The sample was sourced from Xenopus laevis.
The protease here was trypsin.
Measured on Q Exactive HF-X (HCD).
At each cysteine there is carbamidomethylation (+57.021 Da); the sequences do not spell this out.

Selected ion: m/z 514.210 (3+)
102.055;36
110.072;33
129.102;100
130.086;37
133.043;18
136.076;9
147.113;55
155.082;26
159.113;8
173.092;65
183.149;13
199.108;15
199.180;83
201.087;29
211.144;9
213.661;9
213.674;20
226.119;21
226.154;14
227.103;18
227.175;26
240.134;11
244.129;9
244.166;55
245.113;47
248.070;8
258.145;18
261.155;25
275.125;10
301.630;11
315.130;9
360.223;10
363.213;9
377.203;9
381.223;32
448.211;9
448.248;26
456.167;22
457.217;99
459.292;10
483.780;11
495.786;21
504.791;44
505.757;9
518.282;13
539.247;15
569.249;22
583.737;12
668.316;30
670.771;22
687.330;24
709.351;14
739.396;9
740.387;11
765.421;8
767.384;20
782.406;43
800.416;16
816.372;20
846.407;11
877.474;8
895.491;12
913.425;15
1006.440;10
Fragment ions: y1 +K = 147.113 | y3 +TE = 377.203 | y6 +ANF = 709.351 | y7 +H = 846.407 | y8 +C = 1006.440 | y9 2+ +C = 583.737 | y11 2+ +SS = 670.771 | b2 +AE = 201.087 | y1-H2O = 129.102 | y1-NH3 = 130.086 | y2-H2O = 258.145 | a2 = 173.092 | imm(E) = 102.055 | imm(H) = 110.072 | imm(C(cam)) = 133.043
Putative IDs:
1. AESSCCHANFTEK, probability 99%
Modifications: only the fixed ones | Molecular formula: C61H93N19O24S2 | Intensity explained: 31% | Backbone bonds with an ion: 7 of 12 | Termini: one end was not made by the enzyme | Order not shown by the fragments: A1-E2, A8-F10, T11-E12